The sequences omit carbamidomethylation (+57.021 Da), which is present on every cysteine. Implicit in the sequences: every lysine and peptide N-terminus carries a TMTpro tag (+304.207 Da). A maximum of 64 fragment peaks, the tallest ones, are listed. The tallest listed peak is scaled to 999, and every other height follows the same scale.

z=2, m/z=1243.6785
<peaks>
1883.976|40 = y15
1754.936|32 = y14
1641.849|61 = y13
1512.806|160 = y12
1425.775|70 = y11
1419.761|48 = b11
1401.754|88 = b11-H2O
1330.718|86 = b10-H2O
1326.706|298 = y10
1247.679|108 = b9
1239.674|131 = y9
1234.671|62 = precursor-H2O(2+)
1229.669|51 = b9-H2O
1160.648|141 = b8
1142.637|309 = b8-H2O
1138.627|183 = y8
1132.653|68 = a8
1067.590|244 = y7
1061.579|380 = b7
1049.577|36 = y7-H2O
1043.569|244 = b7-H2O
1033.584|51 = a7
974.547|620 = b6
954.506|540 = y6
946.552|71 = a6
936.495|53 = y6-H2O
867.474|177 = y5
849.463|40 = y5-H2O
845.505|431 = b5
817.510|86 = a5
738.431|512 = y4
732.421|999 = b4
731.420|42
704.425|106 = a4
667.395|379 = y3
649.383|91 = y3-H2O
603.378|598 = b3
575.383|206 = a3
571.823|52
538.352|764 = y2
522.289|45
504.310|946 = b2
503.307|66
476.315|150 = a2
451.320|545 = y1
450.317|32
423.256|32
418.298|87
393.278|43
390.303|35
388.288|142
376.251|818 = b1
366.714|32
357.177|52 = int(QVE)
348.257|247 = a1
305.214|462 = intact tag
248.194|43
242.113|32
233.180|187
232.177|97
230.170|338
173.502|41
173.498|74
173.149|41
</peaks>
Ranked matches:
- AQVELESVSTALSEAESK	almost certain, 99%
Mods: only the fixed ones
Formula: C94[13C]14H182N22[15N]4O39
Mass error: +0.6 ppm
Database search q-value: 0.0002
Protein match: Myosin heavy chain 14 (Myh14, A0A8I6A9A3)
Location: 1347-1364
Organism: Rattus norvegicus

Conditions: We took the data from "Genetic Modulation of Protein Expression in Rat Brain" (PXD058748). Sample: Rattus norvegicus. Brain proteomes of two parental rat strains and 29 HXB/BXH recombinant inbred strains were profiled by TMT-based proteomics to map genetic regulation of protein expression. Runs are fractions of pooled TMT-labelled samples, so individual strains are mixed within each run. Conditions of this sample: material: whole brain. For digestion, trypsin was used. Precursors were fragmented using HCD; instrument: Orbitrap Fusion.